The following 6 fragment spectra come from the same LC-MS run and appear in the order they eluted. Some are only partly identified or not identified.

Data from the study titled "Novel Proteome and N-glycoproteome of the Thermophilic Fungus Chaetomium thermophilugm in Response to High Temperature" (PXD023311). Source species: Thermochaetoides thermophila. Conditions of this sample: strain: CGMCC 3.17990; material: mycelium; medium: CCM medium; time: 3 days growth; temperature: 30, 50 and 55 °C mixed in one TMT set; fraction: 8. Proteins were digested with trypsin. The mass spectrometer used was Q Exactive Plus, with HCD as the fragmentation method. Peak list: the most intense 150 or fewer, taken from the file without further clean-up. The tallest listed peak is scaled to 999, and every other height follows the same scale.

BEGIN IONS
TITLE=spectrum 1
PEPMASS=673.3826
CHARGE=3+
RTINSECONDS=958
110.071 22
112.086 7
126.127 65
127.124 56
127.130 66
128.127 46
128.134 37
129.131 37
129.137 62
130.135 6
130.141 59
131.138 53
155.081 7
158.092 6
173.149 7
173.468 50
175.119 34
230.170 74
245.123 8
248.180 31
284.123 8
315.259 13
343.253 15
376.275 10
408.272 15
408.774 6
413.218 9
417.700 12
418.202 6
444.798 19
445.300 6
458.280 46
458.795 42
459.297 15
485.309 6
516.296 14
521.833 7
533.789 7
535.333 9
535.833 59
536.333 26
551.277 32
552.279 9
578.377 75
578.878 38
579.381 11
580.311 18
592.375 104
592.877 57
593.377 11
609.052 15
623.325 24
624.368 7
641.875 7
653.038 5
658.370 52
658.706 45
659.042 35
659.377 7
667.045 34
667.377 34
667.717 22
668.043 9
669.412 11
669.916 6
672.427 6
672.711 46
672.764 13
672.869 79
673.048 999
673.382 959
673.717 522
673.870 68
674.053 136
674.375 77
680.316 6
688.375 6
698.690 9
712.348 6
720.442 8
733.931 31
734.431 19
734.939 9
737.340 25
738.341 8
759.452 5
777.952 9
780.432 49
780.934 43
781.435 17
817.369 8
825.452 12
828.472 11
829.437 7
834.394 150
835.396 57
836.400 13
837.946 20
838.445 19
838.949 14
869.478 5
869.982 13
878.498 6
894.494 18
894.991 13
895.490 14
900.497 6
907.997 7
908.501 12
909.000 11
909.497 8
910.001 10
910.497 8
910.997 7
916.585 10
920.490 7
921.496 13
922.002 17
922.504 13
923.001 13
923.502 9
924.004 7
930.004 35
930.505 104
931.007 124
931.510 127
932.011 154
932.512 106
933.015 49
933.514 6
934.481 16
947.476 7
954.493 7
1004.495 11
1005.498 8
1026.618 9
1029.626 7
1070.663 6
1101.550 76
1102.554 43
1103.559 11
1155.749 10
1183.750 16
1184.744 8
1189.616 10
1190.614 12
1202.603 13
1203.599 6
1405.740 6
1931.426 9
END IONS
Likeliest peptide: (tmt)-IN(deam)K(tmt)TPGLPGESTTSR selected as M+1
Certainty: 0.90
Matched peaks: 673.048 is precursor³⁺; 673.382 is precursor³⁺ isotope; 673.717 is precursor³⁺ 2nd isotope; 834.394 is y8; 674.053 is precursor³⁺ 3rd isotope; 592.375 is b7²⁺; 1101.550 is y11; 230.170 is whole tag; 127.130 is reporter; 126.127 is reporter; 129.137 is reporter; 130.141 is reporter; 535.833 is b6²⁺; 592.877 is b7²⁺ isotope; 835.396 is y8 isotope; 127.124 is reporter; 131.138 is reporter; 780.432 is y13²⁺; 458.280 is b2; 128.127 is reporter; 780.934 is y13²⁺ isotope; 1102.554 is y11 isotope; 458.795 is b4²⁺; 128.134 is reporter; 129.131 is reporter; 175.119 is y1; 667.045 is precursor-H2O³⁺; 667.377 is precursor-H2O³⁺ isotope; 551.277 is y5; 733.931 is b10²⁺; 536.333 is b6²⁺ isotope; 737.340 is y7; 667.717 is precursor-H2O³⁺ 2nd isotope; 837.946 is y14²⁺; 734.431 is b10²⁺ isotope; 838.445 is y14²⁺ isotope; 781.435 is y13²⁺ 2nd isotope; 1183.750 is b7; 459.297 is b4²⁺ isotope; 408.272 is b3²⁺; 343.253 is b1; 838.949 is y14²⁺ 2nd isotope; 315.259 is a1; 869.982 is b13-NH3²⁺; 836.400 is y8 2nd isotope; 1202.603 is y12; 417.700 is y8²⁺; 1004.495 is y10; 1103.559 is y11 2nd isotope; 593.377 is b7²⁺ 2nd isotope; 669.412 is b9²⁺; 916.585 is b4; 1155.749 is a7; 734.939 is b10²⁺ 2nd isotope; 552.279 is y5 isotope; 245.123 is y2-NH3; 1184.744 is b7 isotope; 284.123 is internal-PGE; 738.341 is y7 isotope; 817.369 is y8-NH3; 1005.498 is y10 isotope; 112.086 is R-NH3 immonium; 155.081 is internal-PG; 829.437 is y14-NH3²⁺; 947.476 is y9; 669.916 is b9²⁺ isotope; 878.498 is b13²⁺; 418.202 is y8²⁺ isotope; 1070.663 is b6; 680.316 is y6; 408.774 is b3²⁺ isotope; 130.135 is reporter; 1203.599 is y12 isotope; 158.092 is y1-NH3

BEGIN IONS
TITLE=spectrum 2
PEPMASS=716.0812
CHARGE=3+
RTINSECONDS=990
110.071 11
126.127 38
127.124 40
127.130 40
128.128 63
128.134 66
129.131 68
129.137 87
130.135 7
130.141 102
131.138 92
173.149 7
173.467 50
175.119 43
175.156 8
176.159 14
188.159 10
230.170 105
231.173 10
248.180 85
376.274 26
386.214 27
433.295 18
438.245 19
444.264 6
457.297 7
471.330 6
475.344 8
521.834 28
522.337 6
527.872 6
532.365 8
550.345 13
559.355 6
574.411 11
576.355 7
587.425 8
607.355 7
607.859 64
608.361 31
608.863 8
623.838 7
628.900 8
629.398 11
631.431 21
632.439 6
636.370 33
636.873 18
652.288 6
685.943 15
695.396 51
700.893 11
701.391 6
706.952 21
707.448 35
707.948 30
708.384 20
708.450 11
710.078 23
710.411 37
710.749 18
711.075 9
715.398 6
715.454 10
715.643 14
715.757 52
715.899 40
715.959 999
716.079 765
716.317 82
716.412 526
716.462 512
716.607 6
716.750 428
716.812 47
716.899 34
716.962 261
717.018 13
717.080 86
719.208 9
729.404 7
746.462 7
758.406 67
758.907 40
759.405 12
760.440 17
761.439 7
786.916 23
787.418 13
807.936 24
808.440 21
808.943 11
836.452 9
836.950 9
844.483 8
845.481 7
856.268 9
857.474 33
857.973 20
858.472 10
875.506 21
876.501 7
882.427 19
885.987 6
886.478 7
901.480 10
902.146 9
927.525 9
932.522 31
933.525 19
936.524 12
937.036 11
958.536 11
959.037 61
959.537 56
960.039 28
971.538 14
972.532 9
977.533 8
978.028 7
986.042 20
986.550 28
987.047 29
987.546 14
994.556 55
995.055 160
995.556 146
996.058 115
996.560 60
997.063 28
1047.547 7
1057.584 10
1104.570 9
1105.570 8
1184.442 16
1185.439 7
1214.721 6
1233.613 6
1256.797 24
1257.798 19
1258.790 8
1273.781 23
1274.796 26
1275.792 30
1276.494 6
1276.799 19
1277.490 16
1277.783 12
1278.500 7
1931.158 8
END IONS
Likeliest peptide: (tmt)-GGLK(tmt)VEGDGED(cam)VVK(tmt)
Certainty: 0.45
Lower-ranked matches: (tmt)-GGLK(tmt)VEGDGE(cam)DVVK(tmt) [0.20]
The doubt is over which residue is modified.
Matched peaks under the best match: 716.079 is precursor³⁺; 716.412 is precursor³⁺ isotope; 716.750 is precursor³⁺ 2nd isotope; 230.170 is whole tag; 130.141 is reporter; 131.138 is reporter; 129.137 is reporter; 129.131 is reporter; 128.134 is reporter; 607.859 is b8²⁺; 128.128 is reporter; 127.124 is reporter; 127.130 is reporter; 126.127 is reporter; 710.411 is precursor-NH3³⁺; 636.370 is b9²⁺; 608.361 is b8²⁺ isotope; 932.522 is y6; 521.834 is b6²⁺; 376.274 is y1; 710.078 is precursor-H2O³⁺; 786.916 is b11²⁺; 875.506 is y5; 933.525 is y6 isotope; 710.749 is precursor-NH3³⁺ isotope; 636.873 is b9²⁺ isotope; 550.345 is b7²⁺; 787.418 is b11²⁺ isotope; 700.893 is b10²⁺; 574.411 is y3; 231.173 is whole tag isotope; 1104.570 is y8; 836.950 is b12²⁺ isotope; 836.452 is b12²⁺; 1105.570 is y8 isotope; 608.863 is b8²⁺ 2nd isotope; 475.344 is y2; 130.135 is reporter; 746.462 is y4; 457.297 is b3; 1047.547 is y7; 522.337 is b6²⁺ isotope; 885.987 is b13²⁺; 1233.613 is y9; 1214.721 is b8; 701.391 is b10²⁺ isotope

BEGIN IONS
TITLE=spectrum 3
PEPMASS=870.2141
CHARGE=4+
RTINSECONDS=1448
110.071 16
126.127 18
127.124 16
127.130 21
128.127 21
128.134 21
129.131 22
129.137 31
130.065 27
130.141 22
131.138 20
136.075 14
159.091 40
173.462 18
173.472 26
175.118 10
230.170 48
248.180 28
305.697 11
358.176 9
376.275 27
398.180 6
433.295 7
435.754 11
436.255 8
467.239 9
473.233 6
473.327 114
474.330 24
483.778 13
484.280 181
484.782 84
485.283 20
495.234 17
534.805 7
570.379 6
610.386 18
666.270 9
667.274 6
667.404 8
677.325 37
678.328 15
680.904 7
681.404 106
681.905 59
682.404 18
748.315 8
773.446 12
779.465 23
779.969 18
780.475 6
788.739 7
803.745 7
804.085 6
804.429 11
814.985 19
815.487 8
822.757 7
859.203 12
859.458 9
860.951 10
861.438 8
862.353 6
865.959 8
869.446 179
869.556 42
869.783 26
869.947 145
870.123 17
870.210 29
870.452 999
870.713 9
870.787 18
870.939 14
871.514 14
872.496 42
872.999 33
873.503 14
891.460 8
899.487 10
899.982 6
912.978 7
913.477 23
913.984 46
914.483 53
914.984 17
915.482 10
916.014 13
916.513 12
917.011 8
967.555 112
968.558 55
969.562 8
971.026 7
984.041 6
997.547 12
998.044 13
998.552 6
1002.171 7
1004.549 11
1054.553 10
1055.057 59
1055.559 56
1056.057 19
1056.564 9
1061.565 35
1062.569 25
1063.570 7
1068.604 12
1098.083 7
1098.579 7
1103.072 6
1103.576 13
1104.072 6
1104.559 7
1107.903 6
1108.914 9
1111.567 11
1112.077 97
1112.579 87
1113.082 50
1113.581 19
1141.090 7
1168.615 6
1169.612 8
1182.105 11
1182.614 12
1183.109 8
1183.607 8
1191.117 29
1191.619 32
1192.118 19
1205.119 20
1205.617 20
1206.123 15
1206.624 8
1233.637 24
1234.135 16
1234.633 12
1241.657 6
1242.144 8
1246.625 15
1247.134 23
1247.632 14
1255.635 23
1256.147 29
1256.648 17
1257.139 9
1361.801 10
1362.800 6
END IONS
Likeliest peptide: (tmt)-TSVSAESLK(tmt)PVADSYDNWTPPYHPK(tmt) selected as M+1
Certainty: 0.99
Matched peaks: 484.280 is y6²⁺; 473.327 is y2; 967.555 is y6; 681.404 is b9²⁺; 1112.077 is b17²⁺; 1112.579 is b17²⁺ isotope; 484.782 is y6²⁺ isotope; 1055.057 is b16²⁺; 681.905 is b9²⁺ isotope; 1055.559 is b16²⁺ isotope; 968.558 is y6 isotope; 1113.082 is b17²⁺ 2nd isotope; 230.170 is whole tag; 872.496 is b13²⁺; 159.091 is W immonium; 872.999 is b13²⁺ isotope; 129.137 is reporter; 1256.147 is b19²⁺ isotope; 376.275 is y1; 474.330 is y2 isotope; 779.465 is b11²⁺; 1255.635 is b19²⁺; 130.141 is reporter; 129.131 is reporter; 127.130 is reporter; 128.127 is reporter; 128.134 is reporter; 1205.617 is b18²⁺ isotope; 1205.119 is b18²⁺; 485.283 is y6²⁺ 2nd isotope; 131.138 is reporter; 1113.581 is b17²⁺ 3rd isotope; 814.985 is b12²⁺; 1056.057 is b16²⁺ 2nd isotope; 126.127 is reporter; 610.386 is y3; 682.404 is b9²⁺ 2nd isotope; 779.969 is b11²⁺ isotope; 1256.648 is b19²⁺ 2nd isotope; 495.234 is internal-PPYH; 127.124 is reporter; 110.071 is H immonium; 1206.123 is b18²⁺ 2nd isotope; 136.075 is Y immonium; 873.503 is b13²⁺ 2nd isotope; 916.014 is b14²⁺; 998.044 is b15²⁺ isotope; 1068.604 is y7; 997.547 is b15²⁺; 916.513 is b14²⁺ isotope; 773.446 is y4; 804.429 is b6; 435.754 is y5²⁺; 1004.549 is b8; 305.697 is y3²⁺; 1361.801 is b9; 1257.139 is b19²⁺ 3rd isotope; 1056.564 is b16²⁺ 3rd isotope; 358.176 is internal-PPY; 891.460 is b7; 436.255 is y5²⁺ isotope; 917.011 is b14²⁺ 2nd isotope; 1206.624 is b18²⁺ 3rd isotope; 969.562 is y6 2nd isotope; 815.487 is b12²⁺ isotope; 1002.171 is b23³⁺; 534.805 is y7²⁺; 398.180 is internal-PYH; 998.552 is b15²⁺ 2nd isotope; 780.475 is b11²⁺ 2nd isotope; 1362.800 is b9 isotope

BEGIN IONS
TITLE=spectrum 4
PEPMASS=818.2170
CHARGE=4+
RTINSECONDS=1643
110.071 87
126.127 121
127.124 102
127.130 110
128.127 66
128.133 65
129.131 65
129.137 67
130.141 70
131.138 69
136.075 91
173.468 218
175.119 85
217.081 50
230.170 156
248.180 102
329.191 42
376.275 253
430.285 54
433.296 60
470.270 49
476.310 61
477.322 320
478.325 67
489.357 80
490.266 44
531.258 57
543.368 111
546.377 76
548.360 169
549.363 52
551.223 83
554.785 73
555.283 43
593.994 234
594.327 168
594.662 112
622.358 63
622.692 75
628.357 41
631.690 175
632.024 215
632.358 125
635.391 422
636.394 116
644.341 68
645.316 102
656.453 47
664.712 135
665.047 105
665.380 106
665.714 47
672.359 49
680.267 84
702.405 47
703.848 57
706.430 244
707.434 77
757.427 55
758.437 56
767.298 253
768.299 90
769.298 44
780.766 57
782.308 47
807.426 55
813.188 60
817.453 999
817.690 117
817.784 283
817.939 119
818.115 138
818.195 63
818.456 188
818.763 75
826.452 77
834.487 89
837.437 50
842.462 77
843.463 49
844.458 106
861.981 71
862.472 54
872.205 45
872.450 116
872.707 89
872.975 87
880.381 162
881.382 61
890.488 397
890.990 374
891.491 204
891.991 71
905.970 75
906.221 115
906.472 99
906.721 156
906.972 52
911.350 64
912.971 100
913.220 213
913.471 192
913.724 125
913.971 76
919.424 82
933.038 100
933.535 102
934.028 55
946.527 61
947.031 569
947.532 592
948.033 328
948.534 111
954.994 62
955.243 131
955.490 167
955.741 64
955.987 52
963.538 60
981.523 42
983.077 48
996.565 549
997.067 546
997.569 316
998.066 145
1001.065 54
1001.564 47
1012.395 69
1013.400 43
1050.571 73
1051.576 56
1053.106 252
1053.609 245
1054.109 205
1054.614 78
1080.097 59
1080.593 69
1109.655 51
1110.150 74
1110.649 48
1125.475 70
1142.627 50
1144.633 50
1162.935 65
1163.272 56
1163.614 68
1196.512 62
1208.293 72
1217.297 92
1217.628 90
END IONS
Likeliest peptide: (tmt)-VQHK(tmt)PVWGTC(cam)AGLVLLSEQASATK(tmt) selected as M+2
Certainty: 0.99
Matched peaks: 947.532 is b13²⁺ isotope; 947.031 is b13²⁺; 996.565 is b14²⁺; 997.067 is b14²⁺ isotope; 635.391 is y4; 890.488 is b12²⁺; 890.990 is b12²⁺ isotope; 948.033 is b13²⁺ 2nd isotope; 477.322 is y2; 997.569 is b14²⁺ 2nd isotope; 376.275 is y1; 1053.106 is b15²⁺; 1053.609 is b15²⁺ isotope; 706.430 is y5; 593.994 is b12³⁺; 632.024 is b13³⁺ isotope; 1054.109 is b15²⁺ 2nd isotope; 891.491 is b12²⁺ 2nd isotope; 631.690 is b13³⁺; 548.360 is y3; 594.327 is b12³⁺ isotope; 230.170 is whole tag; 998.066 is b14²⁺ 3rd isotope; 664.712 is b14³⁺; 632.358 is b13³⁺ 2nd isotope; 126.127 is reporter; 636.394 is y4 isotope; 594.662 is b12³⁺ 2nd isotope; 948.534 is b13²⁺ 3rd isotope; 127.130 is reporter; 665.380 is b14³⁺ 2nd isotope; 665.047 is b14³⁺ isotope; 127.124 is reporter; 834.487 is y6; 110.071 is H immonium; 1054.614 is b15²⁺ 3rd isotope; 826.452 is b10²⁺; 707.434 is y5 isotope; 1110.150 is b16²⁺ isotope; 1050.571 is y8; 891.991 is b12²⁺ 3rd isotope; 861.981 is b11²⁺; 130.141 is reporter; 131.138 is reporter; 129.137 is reporter; 478.325 is y2 isotope; 128.127 is reporter; 129.131 is reporter; 128.133 is reporter; 476.310 is b4²⁺; 963.538 is y7; 1051.576 is y8 isotope; 549.363 is y3 isotope; 1109.655 is b16²⁺; 217.081 is internal-SE; 1110.649 is b16²⁺ 2nd isotope; 702.405 is b15³⁺; 665.714 is b14³⁺ 3rd isotope

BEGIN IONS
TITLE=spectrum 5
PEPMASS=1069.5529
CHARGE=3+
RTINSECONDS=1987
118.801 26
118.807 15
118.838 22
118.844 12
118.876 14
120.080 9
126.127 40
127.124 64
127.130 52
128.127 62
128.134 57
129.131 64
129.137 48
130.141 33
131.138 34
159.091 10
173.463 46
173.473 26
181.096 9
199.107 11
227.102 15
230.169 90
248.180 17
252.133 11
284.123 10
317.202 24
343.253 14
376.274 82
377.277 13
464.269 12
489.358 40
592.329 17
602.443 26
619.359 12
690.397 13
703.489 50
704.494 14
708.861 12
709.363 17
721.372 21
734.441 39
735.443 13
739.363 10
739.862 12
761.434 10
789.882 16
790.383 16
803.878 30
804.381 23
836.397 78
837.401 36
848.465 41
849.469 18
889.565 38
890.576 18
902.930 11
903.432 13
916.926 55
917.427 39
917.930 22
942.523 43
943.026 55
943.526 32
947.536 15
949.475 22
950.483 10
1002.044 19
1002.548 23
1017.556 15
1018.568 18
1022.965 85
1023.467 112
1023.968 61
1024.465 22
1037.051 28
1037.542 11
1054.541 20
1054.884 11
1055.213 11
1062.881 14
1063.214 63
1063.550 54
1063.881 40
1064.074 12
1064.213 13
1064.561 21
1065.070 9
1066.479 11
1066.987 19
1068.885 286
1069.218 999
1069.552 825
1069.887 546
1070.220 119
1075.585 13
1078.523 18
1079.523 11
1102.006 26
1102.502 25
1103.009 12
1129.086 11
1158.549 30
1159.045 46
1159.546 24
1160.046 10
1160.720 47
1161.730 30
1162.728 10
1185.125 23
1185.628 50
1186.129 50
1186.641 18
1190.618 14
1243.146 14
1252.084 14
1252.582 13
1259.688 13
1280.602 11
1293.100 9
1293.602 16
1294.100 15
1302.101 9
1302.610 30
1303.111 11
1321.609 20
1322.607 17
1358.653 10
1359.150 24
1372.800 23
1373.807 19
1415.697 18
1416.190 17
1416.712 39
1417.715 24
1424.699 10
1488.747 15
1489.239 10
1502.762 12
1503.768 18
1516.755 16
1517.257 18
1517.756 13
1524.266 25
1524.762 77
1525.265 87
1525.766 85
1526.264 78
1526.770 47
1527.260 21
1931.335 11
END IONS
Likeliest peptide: (tmt)-SFQEDIEQDREPEPDSALWTLLK(tmt) selected as M+2
Certainty: 0.99
Matched peaks: 1069.218 is precursor³⁺ isotope; 1069.552 is precursor³⁺ 2nd isotope; 1069.887 is precursor³⁺ 3rd isotope; 1068.885 is precursor³⁺; 1023.467 is b15²⁺ isotope; 230.169 is whole tag; 1022.965 is b15²⁺; 376.274 is y1; 836.397 is b5; 127.124 is reporter; 129.131 is reporter; 1063.214 is precursor-NH3³⁺; 128.127 is reporter; 1023.968 is b15²⁺ 2nd isotope; 128.134 is reporter; 916.926 is b13²⁺; 943.026 is y14²⁺ isotope; 1063.550 is precursor-NH3³⁺ isotope; 127.130 is reporter; 1186.129 is y18²⁺ 2nd isotope; 1185.628 is y18²⁺ isotope; 703.489 is y4; 129.137 is reporter; 1160.720 is y8; 1159.045 is b18²⁺ isotope; 942.523 is y14²⁺; 126.127 is reporter; 489.358 is y2; 1063.881 is precursor-NH3³⁺ 2nd isotope; 917.427 is b13²⁺ isotope; 889.565 is y5; 837.401 is b5 isotope; 131.138 is reporter; 130.141 is reporter; 943.526 is y14²⁺ 2nd isotope; 1302.610 is b20²⁺ isotope; 1161.730 is y8 isotope; 1158.549 is b18²⁺; 803.878 is b11²⁺; 602.443 is y3; 1102.006 is b17²⁺; 1102.502 is b17²⁺ isotope; 1159.546 is b18²⁺ 2nd isotope; 317.202 is b1; 1359.150 is b21²⁺ isotope; 1372.800 is y10; 1185.125 is y18²⁺; 804.381 is b11²⁺ isotope; 949.475 is b6; 1024.465 is b15²⁺ 3rd isotope; 917.930 is b13²⁺ 2nd isotope; 721.372 is b4; 1321.609 is b9; 1373.807 is y10 isotope; 1066.987 is b16²⁺ isotope; 1186.641 is y18²⁺ 3rd isotope; 1078.523 is b7; 890.576 is y5 isotope; 1322.607 is b9 isotope; 592.329 is b3; 1293.602 is b20-H2O²⁺ isotope; 227.102 is internal-EP; 1294.100 is b20-H2O²⁺ 2nd isotope; 704.494 is y4 isotope; 1062.881 is precursor-H2O³⁺; 377.277 is y1 isotope; 1064.213 is precursor-NH3³⁺ 3rd isotope; 1064.074 is y16²⁺; 1103.009 is b17²⁺ 2nd isotope; 464.269 is b2; 739.862 is b10²⁺ isotope; 1079.523 is b7 isotope; 199.107 is internal-EP-CO; 1066.479 is b16²⁺; 1303.111 is b20²⁺ 2nd isotope; 1160.046 is b18²⁺ 3rd isotope; 739.363 is b10²⁺; 1162.728 is y8 2nd isotope; 950.483 is b6 isotope; 1358.653 is b21²⁺; 159.091 is W immonium; 1293.100 is b20-H2O²⁺; 1302.101 is b20²⁺; 120.080 is F immonium

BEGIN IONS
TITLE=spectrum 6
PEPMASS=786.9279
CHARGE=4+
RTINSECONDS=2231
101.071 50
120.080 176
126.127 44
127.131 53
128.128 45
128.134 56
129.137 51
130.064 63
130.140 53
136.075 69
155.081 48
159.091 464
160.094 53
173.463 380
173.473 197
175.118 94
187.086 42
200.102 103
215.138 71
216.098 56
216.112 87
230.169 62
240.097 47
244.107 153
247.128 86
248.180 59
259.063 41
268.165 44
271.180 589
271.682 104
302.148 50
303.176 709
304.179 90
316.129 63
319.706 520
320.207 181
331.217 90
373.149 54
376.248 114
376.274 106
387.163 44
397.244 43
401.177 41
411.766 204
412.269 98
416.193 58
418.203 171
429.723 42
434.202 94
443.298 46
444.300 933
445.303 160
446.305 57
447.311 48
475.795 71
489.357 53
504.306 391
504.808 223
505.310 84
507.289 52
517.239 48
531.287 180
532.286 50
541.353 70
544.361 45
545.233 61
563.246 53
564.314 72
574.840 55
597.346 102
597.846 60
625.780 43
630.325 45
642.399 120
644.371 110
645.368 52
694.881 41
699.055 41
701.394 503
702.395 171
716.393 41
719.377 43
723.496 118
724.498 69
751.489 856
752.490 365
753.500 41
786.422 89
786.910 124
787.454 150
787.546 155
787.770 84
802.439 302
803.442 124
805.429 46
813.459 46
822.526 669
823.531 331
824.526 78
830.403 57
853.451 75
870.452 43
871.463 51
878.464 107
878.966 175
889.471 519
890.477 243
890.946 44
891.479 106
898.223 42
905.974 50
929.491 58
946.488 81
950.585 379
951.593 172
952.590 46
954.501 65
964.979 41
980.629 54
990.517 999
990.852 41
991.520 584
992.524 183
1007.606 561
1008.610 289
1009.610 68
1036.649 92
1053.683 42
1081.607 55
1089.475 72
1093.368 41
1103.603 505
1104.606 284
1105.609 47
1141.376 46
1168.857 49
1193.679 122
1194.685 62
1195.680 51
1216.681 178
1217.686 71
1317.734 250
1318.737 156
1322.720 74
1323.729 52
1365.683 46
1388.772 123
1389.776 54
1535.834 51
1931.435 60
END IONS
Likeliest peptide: (tmt)-TLPPLAQGWEATNFATLITSTGLLDQR selected as M+1
Certainty: 0.95
Matched peaks: 990.517 is y9; 444.300 is b2; 751.489 is b5; 303.176 is y2; 822.526 is b6; 991.520 is y9 isotope; 1007.606 is b8; 889.471 is y8; 1103.603 is y10; 701.394 is y6; 159.091 is W immonium; 950.585 is b7; 752.490 is b5 isotope; 823.531 is b6 isotope; 802.439 is y7; 1008.610 is b8 isotope; 1104.606 is y10 isotope; 1317.734 is y12; 890.477 is y8 isotope; 992.524 is y9 2nd isotope; 531.287 is y4; 1216.681 is y11; 120.080 is F immonium; 951.593 is b7 isotope; 702.395 is y6 isotope; 418.203 is y3; 445.303 is b2 isotope; 1318.737 is y12 isotope; 244.107 is internal-GW; 803.442 is y7 isotope; 1388.772 is y13; 1193.679 is b9; 723.496 is a5; 644.371 is y5; 891.479 is y8 2nd isotope; 200.102 is internal-AQ; 175.118 is y1; 434.202 is internal-ATNF; 304.179 is y2 isotope; 331.217 is b1; 216.112 is internal-GW-CO; 1322.720 is b10; 564.314 is internal-PPLAQG; 1217.686 is y11 isotope; 215.138 is internal-TL; 541.353 is b3; 724.498 is a5 isotope; 1009.610 is b8 2nd isotope; 316.129 is internal-WE; 230.169 is whole tag; 1194.685 is b9 isotope; 446.305 is b2 2nd isotope; 128.134 is reporter; 216.098 is internal-TN; 373.149 is internal-GWE; 1389.776 is y13 isotope; 130.140 is reporter; 127.131 is reporter; 160.094 is W immonium isotope; 507.289 is internal-PPLAQ; 1323.729 is b10 isotope; 645.368 is y5 isotope; 871.463 is y8-H2O; 1195.680 is b9 2nd isotope; 1535.834 is y14; 129.137 is reporter; 532.286 is y4 isotope; 101.071 is Q immonium; 1105.609 is y10 2nd isotope; 952.590 is b7 2nd isotope; 128.128 is reporter; 387.163 is internal-WEA; 126.127 is reporter; 753.500 is b5 2nd isotope; 401.177 is y3-NH3